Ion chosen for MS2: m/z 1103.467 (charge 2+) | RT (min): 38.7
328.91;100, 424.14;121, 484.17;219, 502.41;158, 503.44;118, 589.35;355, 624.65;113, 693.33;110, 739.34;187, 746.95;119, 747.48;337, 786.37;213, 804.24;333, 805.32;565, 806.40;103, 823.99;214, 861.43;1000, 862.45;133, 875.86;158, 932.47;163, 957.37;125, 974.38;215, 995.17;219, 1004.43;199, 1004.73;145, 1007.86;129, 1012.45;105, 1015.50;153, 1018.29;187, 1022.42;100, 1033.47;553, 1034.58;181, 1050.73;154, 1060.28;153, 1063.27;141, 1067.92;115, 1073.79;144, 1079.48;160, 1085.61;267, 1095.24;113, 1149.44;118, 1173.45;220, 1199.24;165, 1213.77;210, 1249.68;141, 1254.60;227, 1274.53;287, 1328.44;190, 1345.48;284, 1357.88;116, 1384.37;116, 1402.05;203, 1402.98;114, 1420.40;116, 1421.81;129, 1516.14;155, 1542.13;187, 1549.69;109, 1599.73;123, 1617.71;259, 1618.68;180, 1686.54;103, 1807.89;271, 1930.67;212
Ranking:
- AQAGAEEEEEETAGGGTSPETR | 0.99
Theoretical neutral mass: 2204.9305 Da | Intensity explained: 46% | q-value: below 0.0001 | Species: Prymnesium parvum | Precursor neutral mass: 2204.919 Da
Fragment ions: y4 (502.41) | y5 (589.35) | y7 (747.48) | b8 (786.37) | y8 (804.24) | y9 (861.43) | y9 M+1 (862.45) | y10 (932.47) | y11-18 (1015.50) | y11 (1033.47) | y11 M+1 (1034.58) | y21^2+ (1067.92) | b11 (1173.45) | b12 (1274.53) | b13-17 (1328.44) | b13 (1345.48) | y15 (1549.69) | b17-18 (1599.73) | b17 (1617.71) | b17 M+1 (1618.68) | y17 (1807.89) | b20 (1930.67)

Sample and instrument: The sample was obtained from Prymnesium parvum. Conditions of this sample: strain: 12B1; material: lyophilized cell pellet; extract: tryptic peptides (urea/SDS lysate). Proteolysis was carried out with trypsin. MS instrument: Orbitrap Fusion | fragmentation: CID. The fragment scans are low resolution (about ±0.5 m/z).